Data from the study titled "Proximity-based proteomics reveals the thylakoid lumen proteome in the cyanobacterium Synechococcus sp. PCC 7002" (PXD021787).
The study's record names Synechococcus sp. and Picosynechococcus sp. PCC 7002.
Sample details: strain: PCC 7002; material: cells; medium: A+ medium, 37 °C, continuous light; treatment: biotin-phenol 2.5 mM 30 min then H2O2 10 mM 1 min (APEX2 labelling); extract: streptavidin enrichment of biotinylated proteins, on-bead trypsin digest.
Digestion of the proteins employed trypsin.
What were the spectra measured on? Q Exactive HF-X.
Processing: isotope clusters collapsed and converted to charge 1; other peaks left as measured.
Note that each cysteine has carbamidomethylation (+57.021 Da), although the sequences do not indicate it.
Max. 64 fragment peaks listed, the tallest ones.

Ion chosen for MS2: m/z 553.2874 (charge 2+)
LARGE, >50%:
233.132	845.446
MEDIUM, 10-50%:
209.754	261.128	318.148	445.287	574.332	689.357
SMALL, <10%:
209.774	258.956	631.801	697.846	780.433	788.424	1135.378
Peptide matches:
- M[+15.9949]IGVDEAAKR - 99%
Chemical formula: C45H80N14O16S
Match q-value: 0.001
Source protein: Carboxysome assembly protein CcmM (ccmM, O30711)
Residues whose order the peaks leave open: M1-I2, A7-R10
Assignments:
a2	233.13
b2	261.13
b3	318.15
y4	445.29
y5	574.33
y6	689.36
y7	788.42
y8	845.45